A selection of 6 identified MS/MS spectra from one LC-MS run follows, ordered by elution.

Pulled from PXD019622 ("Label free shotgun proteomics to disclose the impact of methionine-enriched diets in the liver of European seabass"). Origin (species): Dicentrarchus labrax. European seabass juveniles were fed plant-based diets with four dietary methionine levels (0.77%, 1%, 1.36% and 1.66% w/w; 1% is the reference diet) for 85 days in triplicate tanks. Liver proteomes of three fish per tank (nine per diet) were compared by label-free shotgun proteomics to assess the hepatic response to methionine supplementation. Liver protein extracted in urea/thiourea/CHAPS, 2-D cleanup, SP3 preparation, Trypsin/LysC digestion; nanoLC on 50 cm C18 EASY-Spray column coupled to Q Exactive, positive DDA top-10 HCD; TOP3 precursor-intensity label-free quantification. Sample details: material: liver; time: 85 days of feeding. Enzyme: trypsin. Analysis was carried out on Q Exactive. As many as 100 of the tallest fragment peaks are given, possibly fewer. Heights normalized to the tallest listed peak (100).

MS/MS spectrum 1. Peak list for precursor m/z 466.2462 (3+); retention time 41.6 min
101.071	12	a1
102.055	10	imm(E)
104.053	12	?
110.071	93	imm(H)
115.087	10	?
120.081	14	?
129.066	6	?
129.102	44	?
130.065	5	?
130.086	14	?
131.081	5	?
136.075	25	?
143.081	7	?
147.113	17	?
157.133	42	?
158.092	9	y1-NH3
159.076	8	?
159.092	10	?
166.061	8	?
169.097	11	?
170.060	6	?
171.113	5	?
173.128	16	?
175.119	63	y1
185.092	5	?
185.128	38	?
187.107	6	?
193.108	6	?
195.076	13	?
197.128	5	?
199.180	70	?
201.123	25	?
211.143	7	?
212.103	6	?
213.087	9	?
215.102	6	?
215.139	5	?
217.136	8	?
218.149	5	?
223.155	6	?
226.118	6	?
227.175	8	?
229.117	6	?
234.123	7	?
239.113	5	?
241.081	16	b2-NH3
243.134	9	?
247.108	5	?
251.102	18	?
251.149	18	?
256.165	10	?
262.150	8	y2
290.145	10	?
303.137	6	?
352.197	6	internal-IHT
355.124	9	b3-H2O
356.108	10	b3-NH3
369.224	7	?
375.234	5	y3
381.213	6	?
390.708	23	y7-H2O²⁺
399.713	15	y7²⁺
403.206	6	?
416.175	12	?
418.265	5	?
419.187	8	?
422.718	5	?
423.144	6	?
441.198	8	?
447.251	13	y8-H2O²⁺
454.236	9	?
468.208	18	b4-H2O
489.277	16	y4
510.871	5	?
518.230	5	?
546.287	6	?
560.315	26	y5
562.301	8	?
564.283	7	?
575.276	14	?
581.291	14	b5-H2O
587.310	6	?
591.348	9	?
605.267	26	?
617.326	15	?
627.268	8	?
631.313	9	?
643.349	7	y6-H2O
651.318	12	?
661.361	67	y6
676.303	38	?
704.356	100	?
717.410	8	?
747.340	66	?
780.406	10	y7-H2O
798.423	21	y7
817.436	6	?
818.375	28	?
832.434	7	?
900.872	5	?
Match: QEDIIHTANLSR (99%)
Matched intensity: 31%; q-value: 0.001; Order not fixed by the main ion series: Q1-I5

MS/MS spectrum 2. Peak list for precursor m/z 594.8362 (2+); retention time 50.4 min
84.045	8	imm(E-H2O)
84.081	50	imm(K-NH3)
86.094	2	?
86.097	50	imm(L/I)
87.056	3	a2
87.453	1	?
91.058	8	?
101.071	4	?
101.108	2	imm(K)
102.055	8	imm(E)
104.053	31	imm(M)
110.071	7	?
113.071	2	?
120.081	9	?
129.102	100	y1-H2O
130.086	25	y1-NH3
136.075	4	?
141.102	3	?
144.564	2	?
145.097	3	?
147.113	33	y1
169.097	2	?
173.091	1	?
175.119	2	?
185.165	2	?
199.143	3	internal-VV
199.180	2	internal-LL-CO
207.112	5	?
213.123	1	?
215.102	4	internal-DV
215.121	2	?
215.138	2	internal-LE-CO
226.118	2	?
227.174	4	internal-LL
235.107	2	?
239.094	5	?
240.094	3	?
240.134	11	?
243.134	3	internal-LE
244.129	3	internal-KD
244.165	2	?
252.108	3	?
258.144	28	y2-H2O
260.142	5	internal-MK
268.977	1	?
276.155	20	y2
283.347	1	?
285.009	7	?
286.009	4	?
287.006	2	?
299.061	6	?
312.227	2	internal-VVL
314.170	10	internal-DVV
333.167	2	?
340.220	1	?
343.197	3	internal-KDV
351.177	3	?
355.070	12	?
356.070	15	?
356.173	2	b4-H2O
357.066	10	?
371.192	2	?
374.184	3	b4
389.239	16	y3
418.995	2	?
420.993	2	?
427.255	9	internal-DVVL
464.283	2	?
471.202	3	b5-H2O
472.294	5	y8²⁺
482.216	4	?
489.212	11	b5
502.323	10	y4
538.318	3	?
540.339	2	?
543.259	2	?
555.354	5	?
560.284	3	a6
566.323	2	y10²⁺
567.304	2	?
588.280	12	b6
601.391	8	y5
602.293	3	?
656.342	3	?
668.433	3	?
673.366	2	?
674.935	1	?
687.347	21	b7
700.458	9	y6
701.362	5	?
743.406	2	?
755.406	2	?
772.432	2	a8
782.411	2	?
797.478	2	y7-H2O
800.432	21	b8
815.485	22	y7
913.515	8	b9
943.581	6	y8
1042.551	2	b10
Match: GGMKDVVLLEK (99%)
Matched intensity: 74%; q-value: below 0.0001; Order not fixed by the main ion series: G2-M3

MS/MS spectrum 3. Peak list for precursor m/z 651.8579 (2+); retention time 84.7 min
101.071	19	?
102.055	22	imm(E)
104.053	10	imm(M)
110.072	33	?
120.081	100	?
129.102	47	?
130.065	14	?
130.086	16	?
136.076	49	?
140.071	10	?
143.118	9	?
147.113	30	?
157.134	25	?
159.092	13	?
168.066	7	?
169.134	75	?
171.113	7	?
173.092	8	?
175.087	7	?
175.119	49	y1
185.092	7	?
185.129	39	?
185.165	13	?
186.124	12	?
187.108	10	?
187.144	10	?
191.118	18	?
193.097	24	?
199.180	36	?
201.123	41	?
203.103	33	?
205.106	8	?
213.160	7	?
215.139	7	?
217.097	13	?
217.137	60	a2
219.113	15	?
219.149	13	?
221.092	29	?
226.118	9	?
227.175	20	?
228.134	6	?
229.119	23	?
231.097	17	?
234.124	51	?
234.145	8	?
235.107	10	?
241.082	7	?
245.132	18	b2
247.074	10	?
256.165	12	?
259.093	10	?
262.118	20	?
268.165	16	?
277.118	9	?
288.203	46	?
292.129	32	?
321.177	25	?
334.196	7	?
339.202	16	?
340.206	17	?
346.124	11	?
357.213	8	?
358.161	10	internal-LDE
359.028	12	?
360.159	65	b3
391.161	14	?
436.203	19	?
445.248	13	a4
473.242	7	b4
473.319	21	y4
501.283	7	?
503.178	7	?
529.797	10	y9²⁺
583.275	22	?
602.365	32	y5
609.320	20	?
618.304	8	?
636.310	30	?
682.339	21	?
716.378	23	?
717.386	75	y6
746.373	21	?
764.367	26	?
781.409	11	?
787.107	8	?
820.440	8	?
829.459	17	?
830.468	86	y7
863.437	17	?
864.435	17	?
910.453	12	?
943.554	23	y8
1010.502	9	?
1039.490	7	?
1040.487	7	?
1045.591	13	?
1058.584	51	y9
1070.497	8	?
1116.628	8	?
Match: LMDLLDEGLKR (99%)
Matched intensity: 26%; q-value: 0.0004; Order not fixed by the main ion series: L1-M2, G8-K10

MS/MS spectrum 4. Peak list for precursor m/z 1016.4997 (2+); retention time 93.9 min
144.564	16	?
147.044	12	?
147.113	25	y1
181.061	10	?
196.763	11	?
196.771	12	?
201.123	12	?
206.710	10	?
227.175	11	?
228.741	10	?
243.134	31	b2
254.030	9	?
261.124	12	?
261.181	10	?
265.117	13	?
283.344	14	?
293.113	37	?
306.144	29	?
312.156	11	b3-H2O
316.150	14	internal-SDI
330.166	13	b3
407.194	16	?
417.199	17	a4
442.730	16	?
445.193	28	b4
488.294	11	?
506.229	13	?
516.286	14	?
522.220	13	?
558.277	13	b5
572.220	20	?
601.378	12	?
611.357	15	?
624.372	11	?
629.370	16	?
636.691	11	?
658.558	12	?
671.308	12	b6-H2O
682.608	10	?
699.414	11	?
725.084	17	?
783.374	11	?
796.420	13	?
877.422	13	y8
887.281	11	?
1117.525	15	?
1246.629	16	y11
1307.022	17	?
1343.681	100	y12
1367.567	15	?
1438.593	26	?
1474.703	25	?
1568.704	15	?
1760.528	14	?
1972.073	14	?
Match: LESDIMPLQQANSELSEK (90%)
Matched intensity: 32%; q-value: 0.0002; Order not fixed by the main ion series: L1-E2, L8-Q10, A11-E17

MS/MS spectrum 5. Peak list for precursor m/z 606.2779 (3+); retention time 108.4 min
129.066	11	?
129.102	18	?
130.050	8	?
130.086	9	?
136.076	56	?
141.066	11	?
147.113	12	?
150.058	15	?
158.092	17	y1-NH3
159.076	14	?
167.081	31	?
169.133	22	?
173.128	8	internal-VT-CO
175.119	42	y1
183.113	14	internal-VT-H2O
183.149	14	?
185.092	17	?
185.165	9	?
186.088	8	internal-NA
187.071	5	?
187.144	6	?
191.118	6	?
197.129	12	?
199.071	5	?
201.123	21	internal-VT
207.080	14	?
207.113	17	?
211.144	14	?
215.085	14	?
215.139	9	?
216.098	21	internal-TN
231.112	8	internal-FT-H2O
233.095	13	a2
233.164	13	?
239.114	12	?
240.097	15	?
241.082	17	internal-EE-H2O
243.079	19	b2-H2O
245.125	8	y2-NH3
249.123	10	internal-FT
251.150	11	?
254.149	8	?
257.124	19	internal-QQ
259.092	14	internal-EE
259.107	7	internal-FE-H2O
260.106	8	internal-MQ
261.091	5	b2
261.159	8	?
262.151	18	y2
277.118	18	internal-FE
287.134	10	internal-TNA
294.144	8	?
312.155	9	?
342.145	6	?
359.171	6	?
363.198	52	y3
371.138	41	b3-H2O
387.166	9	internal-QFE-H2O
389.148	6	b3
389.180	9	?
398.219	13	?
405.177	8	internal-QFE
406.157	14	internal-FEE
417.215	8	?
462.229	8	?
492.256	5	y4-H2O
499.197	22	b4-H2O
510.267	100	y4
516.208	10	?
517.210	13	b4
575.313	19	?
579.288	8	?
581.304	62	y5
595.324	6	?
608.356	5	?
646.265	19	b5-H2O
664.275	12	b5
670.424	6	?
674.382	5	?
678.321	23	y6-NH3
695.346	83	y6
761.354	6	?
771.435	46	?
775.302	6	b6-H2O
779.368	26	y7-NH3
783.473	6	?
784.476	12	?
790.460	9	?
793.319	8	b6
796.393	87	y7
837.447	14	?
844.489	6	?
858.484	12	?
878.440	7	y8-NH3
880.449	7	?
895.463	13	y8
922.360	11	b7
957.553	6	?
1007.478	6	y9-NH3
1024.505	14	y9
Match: EMQQFEEVTNAFTSR (99%)
Matched intensity: 59%; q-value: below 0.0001; Order not fixed by the main ion series: E1-M2

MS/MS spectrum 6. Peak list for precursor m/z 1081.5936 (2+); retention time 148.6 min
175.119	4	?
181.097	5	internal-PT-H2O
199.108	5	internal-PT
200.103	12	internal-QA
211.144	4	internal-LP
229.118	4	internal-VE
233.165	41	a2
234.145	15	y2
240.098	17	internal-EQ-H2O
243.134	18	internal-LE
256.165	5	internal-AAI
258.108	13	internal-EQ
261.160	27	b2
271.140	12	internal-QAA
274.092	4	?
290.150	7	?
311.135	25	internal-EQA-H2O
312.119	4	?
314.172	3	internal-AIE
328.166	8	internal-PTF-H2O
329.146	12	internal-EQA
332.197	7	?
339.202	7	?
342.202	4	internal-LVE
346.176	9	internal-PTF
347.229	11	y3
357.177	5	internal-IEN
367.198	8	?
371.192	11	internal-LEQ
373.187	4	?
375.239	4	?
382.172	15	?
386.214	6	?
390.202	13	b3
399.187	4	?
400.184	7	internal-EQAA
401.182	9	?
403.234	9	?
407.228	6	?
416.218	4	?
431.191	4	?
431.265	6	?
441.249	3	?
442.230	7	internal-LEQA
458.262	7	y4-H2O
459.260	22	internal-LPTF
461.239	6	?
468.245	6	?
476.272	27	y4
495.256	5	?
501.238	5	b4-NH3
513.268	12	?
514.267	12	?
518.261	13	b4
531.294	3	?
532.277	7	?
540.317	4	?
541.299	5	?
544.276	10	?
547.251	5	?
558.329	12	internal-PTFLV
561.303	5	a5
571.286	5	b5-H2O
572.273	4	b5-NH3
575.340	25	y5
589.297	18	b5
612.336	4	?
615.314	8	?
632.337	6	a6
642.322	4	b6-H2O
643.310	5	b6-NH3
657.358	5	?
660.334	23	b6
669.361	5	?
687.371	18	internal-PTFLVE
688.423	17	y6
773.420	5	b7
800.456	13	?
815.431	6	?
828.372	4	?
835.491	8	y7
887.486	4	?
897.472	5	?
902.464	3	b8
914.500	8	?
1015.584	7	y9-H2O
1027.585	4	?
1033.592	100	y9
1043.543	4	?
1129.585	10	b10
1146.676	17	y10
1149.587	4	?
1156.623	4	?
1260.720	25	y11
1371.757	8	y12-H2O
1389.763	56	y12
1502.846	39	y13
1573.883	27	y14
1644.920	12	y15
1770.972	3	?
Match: FLEQAAIENLPTFLVELSK (99%)
Matched intensity: 75%; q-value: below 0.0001; Order not fixed by the main ion series: F1-L2, P11-T12, S18-K19